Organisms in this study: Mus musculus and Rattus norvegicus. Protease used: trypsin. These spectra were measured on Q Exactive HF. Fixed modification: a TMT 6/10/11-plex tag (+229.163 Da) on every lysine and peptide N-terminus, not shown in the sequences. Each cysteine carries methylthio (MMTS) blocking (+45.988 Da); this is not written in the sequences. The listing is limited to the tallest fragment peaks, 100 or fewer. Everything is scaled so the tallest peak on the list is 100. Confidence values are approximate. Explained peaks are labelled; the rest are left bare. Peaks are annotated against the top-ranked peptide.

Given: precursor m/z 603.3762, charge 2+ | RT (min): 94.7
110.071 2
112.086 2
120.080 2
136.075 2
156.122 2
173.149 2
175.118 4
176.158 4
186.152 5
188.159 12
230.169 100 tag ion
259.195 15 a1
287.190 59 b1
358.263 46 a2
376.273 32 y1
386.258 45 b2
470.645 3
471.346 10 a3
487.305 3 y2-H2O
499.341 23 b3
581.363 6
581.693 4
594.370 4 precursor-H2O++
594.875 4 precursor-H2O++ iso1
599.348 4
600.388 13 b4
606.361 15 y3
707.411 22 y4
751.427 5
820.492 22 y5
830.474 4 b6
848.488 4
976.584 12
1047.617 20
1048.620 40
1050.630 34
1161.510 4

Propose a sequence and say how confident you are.
GVLTTEK
ID confidence: 0.99
Competing matches: none

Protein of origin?
Golgi phosphoprotein 3 (Golph3, Q9CRA5, Mus musculus), residues 185 to 191 (not unique: other genes encoding it, 1).

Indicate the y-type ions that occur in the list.
y1, y3, y4 and y5.

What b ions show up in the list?
b1, b2, b3, b4 and b6.